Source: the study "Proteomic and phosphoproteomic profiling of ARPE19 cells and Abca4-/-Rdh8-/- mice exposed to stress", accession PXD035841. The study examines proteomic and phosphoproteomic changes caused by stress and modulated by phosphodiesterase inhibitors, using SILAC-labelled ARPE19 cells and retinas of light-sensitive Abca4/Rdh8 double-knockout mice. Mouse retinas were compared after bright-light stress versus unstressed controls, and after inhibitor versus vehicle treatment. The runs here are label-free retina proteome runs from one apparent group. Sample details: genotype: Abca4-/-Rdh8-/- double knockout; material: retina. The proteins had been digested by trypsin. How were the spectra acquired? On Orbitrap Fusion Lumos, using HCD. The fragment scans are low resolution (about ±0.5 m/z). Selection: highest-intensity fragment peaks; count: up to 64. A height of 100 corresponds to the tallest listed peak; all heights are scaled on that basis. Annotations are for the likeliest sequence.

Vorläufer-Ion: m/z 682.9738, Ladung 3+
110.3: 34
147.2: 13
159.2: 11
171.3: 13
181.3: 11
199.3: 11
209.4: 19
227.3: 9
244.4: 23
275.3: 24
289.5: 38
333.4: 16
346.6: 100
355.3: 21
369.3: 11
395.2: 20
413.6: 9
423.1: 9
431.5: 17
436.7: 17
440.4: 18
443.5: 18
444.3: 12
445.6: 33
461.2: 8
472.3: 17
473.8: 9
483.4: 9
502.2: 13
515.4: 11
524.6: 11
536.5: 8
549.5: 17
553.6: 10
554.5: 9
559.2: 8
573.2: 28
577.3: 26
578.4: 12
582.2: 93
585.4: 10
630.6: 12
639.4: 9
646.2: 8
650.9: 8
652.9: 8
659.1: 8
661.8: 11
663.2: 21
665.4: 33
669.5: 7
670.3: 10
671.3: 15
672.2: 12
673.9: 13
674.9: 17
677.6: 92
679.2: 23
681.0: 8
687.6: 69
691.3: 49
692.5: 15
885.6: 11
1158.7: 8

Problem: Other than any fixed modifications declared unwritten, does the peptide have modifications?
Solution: Yep: carbamidomethylation on C3.

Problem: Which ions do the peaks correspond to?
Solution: [(346.6, "b6(2+)"), (582.2, "b11(2+)"), (687.6, "y5"), (691.3, "b6"), (289.5, "b5(2+)"), (110.3, "Imm-H"), (445.6, "b8(2+)"), (577.3, "b5"), (679.2, "y12(2+)"), (209.4, "b2"), (443.5, "y3-H2O or y7(2+)"), (440.4, "b4"), (333.4, "y2"), (147.2, "y1"), (578.4, "b5 13C"), (630.6, "y11(2+) or b12(2+)"), (369.3, "b3"), (885.6, "y7"), (181.3, "a2"), (515.4, "b10-H2O(2+)"), (159.2, "Imm-W"), (524.6, "b10(2+)"), (473.8, "b9(2+)"), (681.0, "b13(2+)"), (461.2, "y3"), (1158.7, "y10"), (559.2, "b5-H2O"), (669.5, "y5-H2O")]

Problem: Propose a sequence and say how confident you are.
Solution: HAC[+57.0215]AHNPTGTDPTPEQWK, probability 0.99

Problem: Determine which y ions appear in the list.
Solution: y1, y2, y3, y5, y7, y10 and y12.